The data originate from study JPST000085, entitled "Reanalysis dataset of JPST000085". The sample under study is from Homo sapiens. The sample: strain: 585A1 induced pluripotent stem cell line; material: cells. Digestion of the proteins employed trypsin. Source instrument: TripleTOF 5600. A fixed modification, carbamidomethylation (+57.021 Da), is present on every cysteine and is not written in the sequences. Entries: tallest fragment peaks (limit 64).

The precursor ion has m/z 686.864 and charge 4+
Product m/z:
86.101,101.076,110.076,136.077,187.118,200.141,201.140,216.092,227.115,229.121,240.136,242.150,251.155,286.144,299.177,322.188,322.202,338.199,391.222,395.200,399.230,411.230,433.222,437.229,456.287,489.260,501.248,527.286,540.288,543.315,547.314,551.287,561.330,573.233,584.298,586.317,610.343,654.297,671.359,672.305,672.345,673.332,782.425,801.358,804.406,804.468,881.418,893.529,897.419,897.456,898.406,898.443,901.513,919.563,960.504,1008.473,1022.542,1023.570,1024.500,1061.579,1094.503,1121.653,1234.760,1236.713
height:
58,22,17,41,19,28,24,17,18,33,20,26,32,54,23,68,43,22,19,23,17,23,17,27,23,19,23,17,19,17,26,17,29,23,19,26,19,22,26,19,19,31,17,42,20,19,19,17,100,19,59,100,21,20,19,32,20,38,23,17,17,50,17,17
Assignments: 322.188 (y2), 897.419 (y7), 242.150 (b2), 543.315 (b5), 391.222 (b7^2), 1121.653 (b10), 561.330 (b10^2), 654.297 (y5-17), 1094.503 (y9-18), 1024.500 (y18-17^2)
Call: LQTTVHTLQVIIDGLSQPESFDFR [tentative]